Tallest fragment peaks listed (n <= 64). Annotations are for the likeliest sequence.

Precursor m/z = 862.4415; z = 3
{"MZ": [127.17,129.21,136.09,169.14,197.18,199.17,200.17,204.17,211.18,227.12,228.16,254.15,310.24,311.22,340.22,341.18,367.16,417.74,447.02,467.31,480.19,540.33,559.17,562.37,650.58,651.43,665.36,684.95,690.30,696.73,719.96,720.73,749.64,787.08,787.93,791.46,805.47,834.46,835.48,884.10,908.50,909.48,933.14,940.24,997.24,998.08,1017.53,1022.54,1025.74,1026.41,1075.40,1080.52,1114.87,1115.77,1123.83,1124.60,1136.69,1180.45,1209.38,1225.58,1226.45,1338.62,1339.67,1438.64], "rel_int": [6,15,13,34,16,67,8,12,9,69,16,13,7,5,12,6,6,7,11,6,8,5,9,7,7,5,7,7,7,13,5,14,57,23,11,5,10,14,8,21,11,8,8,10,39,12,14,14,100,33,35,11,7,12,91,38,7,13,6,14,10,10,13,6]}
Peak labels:
204.17  y2 +GK
447.02  y4 +NE
562.37  y5 +D
690.30  y6 +K
805.47  y7 +D
1225.58  y10 +EQY
1338.62  y11 +L
480.19  y12(3+) +V
884.10  y16(2+)
997.24  y18(2+) +PE
665.36  y18(3+)
1025.74  y19(2+) +G
1075.40  y20(2+) +V
1123.83  y21(2+) +P
749.64  y21(3+)
1180.45  y22(2+) +L
227.12  b2 +LI
340.22  b3 +L
467.31  b10(2+)
129.21  y1-H2O
199.17  a2
791.46  a8
136.09  Y immonium
1226.45  y10 iso1
Likeliest peptide: LILPVGPEGGSQVLEQYDKDNEGK
Probability correct: 0.99
Monoisotopic mass: 2584.3021 Da
Error: +0.2 ppm
Intensity explained: 58%
Protein: Protein-L-isoaspartate O-methyltransferase (XB5997770.L, A0A1L8FB13)
Protein positions: 215-238
Taxon: Xenopus laevis
Observed mass: 2584.303 Da
Residues whose order the peaks leave open: P7-E8, S11-Q12, E15-Y17, N21-E22, G23-K24

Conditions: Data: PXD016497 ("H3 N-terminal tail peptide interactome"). The specimen is from Xenopus laevis. Sample conditions: material: egg extract; extract: biotinylated H3.3 N-terminal tail peptide pull-down, streptavidin beads. The peptides come from proteins digested with trypsin. For these measurements the instrument was Orbitrap Fusion and fragmentation was done by HCD. Fragment tolerance: 0.5 m/z.